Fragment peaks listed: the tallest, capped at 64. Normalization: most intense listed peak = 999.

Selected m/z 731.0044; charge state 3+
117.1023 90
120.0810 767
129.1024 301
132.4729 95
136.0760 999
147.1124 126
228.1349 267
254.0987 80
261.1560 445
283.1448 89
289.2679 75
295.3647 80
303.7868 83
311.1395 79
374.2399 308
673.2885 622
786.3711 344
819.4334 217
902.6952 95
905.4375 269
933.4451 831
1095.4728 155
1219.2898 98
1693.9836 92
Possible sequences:
1) TREGNDLFYEM[+15.9949]SDSGVINK	0.90
Modifications: oxidation on M11
Calculated mass: 2189.9899 Da
Precursor mass error: +0.7 ppm
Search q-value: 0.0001
Precursor neutral mass: 2189.991 Da
Annotation:
120.0810 → immonium F
129.1024 → y1-H2O
136.0760 → immonium Y
147.1124 → y1
228.1349 → int. IN
261.1560 → y2
283.1448 → int. FY-CO
311.1395 → int. FY
374.2399 → y3
673.2885 → b6
786.3711 → b7
819.4334 → y8
933.4451 → b8

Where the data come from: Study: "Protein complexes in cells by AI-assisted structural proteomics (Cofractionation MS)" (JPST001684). The sample was sourced from Bacillus subtilis subsp. subtilis str. 168. Digest: trypsin. For these measurements the instrument was Q Exactive.